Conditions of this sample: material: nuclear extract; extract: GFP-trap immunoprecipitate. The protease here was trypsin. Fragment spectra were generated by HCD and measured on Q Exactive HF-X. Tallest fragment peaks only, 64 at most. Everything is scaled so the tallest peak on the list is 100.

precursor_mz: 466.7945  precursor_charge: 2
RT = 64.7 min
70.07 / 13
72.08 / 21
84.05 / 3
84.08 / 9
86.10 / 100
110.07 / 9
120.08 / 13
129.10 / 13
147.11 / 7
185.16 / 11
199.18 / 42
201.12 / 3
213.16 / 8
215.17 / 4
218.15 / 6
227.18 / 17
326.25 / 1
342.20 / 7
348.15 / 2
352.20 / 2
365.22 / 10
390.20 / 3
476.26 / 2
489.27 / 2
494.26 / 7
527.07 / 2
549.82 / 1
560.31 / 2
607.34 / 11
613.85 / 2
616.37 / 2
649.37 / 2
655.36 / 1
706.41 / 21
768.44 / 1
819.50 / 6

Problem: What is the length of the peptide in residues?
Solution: Residue count: 8.

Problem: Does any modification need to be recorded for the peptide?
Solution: None.

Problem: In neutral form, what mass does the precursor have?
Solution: 931.574 Da = 2 × (m/z − 1.00728).

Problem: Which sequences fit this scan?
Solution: ILVIEFAK
ID confidence: high, 99%
Runners-up: nothing close

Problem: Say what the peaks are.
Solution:
m/z 72.08: immonium V
m/z 84.05: immonium E-H2O
m/z 84.08: immonium K-NH3
m/z 86.10: immonium L/I
m/z 120.08: immonium F
m/z 129.10: y1-H2O+
m/z 147.11: y1+
m/z 185.16: internal LV-CO
m/z 199.18: a2+
m/z 201.12: y2-NH3+
m/z 213.16: internal LV
m/z 218.15: y2+
m/z 227.18: b2+
m/z 326.25: b3+
m/z 342.20: internal VIE
m/z 348.15: internal EFA
m/z 365.22: y3+
m/z 390.20: internal IEF
m/z 476.26: y4-H2O+
m/z 489.27: internal VIEF
m/z 494.26: y4+
m/z 607.34: y5+
m/z 706.41: y6+
m/z 819.50: y7+

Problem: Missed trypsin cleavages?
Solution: No missed sites.

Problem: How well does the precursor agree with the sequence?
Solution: Computed m/z 466.7944, giving +0.2 ppm error.

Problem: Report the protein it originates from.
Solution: RNA-binding protein 41 (Rbm41, Q8JZV4), residues 379 to 386.

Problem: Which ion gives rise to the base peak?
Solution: The peak at m/z 86.10 comes from immonium L/I, that is, the immonium ion of leucine or isoleucine.